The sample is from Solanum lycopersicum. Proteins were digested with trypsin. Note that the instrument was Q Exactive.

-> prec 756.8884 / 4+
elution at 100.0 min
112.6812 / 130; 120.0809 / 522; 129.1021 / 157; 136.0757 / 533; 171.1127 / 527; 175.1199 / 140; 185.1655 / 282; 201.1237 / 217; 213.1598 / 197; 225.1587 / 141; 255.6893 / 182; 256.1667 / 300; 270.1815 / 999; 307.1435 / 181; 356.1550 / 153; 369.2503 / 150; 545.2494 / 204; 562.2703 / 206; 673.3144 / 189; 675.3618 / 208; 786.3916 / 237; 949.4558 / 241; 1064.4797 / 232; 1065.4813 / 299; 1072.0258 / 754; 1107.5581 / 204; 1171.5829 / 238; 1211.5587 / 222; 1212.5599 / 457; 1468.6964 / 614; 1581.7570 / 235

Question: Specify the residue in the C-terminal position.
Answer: K (lysine).

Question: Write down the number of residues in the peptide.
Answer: It contains 29 residues.

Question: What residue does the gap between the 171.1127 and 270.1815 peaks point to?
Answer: The step is 99.0688; valine (V) has residue mass 99.0684 and matches it.

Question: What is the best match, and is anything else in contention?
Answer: IGVVLSGGQAPGGHNVISGIFDYLQTHC(cam)K (secure, 99%)

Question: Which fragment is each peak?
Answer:
120.0809  immonium F
129.1021  y1-H2O
136.0757  immonium Y
171.1127  b2
185.1655  internal VL-CO
201.1237  internal LS
213.1598  internal VL
256.1667  internal GVV
270.1815  b3
307.1435  y2
369.2503  b4
545.2494  y4
562.2703  internal PGGHNV
673.3144  y5
786.3916  y6
949.4558  y7
1064.4797  y8
1065.4813  y8 isotope
1072.0258  y19²⁺
1107.5581  y20²⁺
1171.5829  y21²⁺
1211.5587  y9
1468.6964  y12
1581.7570  y13

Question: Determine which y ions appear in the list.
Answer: y2, y4, y5, y6, y7, y8, y9, y12, y13, y19, y20 and y21.

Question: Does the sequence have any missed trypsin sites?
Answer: None were missed.

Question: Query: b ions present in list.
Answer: b2, b3 and b4.

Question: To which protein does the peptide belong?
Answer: Pyrophosphate--fructose 6-phosphate 1-phosphotransferase subunit beta (PFP-BETA, A0A3Q7F639), residues 100 to 128.